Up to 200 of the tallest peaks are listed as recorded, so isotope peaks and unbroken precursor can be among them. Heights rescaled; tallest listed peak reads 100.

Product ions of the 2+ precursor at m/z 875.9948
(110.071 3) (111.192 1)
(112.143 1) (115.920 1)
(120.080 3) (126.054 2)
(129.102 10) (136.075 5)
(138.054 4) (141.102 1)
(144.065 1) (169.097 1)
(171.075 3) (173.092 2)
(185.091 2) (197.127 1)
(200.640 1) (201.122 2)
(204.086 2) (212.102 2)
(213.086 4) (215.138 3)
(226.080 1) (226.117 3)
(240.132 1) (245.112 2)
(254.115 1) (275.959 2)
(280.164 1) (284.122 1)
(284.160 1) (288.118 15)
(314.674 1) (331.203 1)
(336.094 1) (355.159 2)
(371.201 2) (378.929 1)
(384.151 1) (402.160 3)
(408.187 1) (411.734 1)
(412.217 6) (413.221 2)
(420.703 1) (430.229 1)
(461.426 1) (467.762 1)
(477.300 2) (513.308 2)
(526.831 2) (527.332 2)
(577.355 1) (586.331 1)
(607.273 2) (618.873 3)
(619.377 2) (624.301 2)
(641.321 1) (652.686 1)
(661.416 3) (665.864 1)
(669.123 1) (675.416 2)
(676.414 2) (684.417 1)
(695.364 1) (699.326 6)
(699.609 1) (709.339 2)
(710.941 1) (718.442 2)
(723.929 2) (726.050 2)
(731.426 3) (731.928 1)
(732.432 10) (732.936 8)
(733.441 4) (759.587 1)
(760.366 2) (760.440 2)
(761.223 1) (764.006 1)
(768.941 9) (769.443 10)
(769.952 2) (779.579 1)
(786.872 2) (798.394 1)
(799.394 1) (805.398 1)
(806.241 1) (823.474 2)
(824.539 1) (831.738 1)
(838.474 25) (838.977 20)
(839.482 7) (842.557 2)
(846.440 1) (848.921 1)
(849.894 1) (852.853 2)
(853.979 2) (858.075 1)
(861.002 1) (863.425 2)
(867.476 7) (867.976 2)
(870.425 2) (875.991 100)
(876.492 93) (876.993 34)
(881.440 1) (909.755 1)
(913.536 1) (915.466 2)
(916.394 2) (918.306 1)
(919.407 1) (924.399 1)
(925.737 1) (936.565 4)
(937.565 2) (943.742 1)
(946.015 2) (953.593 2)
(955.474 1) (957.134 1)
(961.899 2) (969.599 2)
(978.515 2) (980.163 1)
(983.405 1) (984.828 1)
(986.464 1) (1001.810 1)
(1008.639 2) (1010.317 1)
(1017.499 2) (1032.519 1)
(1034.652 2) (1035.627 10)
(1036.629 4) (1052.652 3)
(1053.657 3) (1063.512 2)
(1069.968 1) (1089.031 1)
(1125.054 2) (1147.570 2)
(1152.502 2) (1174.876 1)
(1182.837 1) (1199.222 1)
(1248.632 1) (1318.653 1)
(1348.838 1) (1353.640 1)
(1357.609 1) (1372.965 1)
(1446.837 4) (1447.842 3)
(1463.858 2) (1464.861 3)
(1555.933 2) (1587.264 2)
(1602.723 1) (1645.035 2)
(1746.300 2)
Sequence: VDRTRIVIVPSLNPDG [firm, 99%]
Modifications: none; Precursor error: +0.8 ppm; Matched intensity: 69%; Backbone bonds with an ion: 8 of 15; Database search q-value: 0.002; From protein: Carboxypeptidase D (CPD, O75976); Protein positions: 1025-1040
Peaks accounted for: 288.118 -> y3 +PDG; 402.160 -> y4 +N; 699.326 -> y7 +PSL; 798.394 -> y8 +V; 768.941 -> y14(2+); 371.201 -> b3 +VDR; 953.593 -> b8; 477.300 -> b8(2+); 1052.652 -> b9 +V; 526.831 -> b9(2+); 618.873 -> b11(2+) +PS; 675.416 -> b12(2+) +L; 1463.858 -> b13 +N; 732.432 -> b13(2+); 838.474 -> b15(2+) +PD; 384.151 -> y4-H2O; 760.440 -> y14-NH3(2+); 823.474 -> b7-NH3; 936.565 -> b8-NH3; 1034.652 -> b9-H2O; 1035.627 -> b9-NH3; 1446.837 -> b13-NH3; 723.929 -> b13-NH3(2+); 867.476 -> p-NH3(2+); 875.991 -> p(2+); 185.091 -> internal PS; 197.127 -> internal VP; 201.122 -> internal SL; 212.102 -> internal NP; 213.086 -> internal PD; 284.160 -> internal VPS; 412.217 -> internal PSLN; 413.221 -> internal PSLN M+1; 527.332 -> b9(2+) M+1; 619.377 -> b11(2+) M+1; 732.936 -> b13(2+) M+1; 733.441 -> b13(2+) M+2; 769.443 -> y14(2+) M+1; 769.952 -> y14(2+) M+2; 799.394 -> y8 M+1; 838.977 -> b15(2+) M+1; 839.482 -> b15(2+) M+2; 867.976 -> p-NH3(2+) M+1; 876.492 -> p(2+) M+1; 876.993 -> p(2+) M+2; 937.565 -> b8-NH3 M+1; 1036.629 -> b9-NH3 M+1; 1053.657 -> b9 M+1; 1447.842 -> b13-NH3 M+1; 1464.861 -> b13 M+1

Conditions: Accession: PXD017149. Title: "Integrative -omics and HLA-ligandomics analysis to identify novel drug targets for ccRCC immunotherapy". The sample originates from Homo sapiens. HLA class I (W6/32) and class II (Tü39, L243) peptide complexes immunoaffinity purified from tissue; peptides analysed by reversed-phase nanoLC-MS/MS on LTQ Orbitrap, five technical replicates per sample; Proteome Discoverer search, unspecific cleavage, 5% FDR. Recorded for this sample: material: tumor tissue; clinical group: clear cell renal cell carcinoma; extract: HLA class II peptides (Tü39 and L243 immunoprecipitation). Keep in mind that nobody digested this sample with a protease before measuring it. Setup: LTQ Orbitrap, HCD.